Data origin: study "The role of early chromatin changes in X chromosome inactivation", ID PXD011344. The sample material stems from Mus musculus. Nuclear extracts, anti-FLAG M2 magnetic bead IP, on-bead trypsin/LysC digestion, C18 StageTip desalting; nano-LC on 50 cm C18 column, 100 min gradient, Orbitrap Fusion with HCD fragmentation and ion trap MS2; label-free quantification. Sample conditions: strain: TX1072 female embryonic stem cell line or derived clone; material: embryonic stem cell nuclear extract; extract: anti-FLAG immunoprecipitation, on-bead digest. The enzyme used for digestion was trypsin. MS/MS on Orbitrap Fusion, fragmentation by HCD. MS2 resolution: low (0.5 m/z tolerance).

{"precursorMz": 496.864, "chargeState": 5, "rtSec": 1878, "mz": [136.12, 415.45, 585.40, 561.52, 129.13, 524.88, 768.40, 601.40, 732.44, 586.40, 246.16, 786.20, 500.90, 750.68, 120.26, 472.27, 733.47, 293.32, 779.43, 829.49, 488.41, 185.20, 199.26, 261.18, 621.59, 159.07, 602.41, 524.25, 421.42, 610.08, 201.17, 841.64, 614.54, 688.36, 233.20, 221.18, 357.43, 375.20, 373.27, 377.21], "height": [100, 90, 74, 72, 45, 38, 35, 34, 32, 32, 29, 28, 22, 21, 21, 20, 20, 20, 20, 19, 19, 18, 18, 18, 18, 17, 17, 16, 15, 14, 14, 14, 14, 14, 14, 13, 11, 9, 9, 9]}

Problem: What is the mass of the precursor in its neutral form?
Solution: The neutral mass is 2479.284 Da, from (m/z − 1.00728) × 5.

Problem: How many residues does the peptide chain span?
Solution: 21 residues.

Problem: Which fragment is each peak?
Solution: 246.16 = y2 +AR | 375.20 = y3 +E | 488.41 = y4 +L | 585.40 = y5 +P | 293.32 = y5²⁺ | 841.64 = y7 +KK | 421.42 = y7²⁺ | 750.68 = y12²⁺ | 500.90 = y12³⁺ | 786.20 = y13²⁺ +A | 621.59 = y15³⁺ +YQ | 688.36 = y17³⁺ +AE | 472.27 = b5-H2O | 601.40 = b6-H2O | 120.26 = F immonium | 136.12 = Y immonium | 159.07 = W immonium | 586.40 = y5 isotope | 602.41 = b6-H2O isotope

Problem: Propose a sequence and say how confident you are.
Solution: {"LGTFAEYQASWKEQKKPLEAR": "99%"}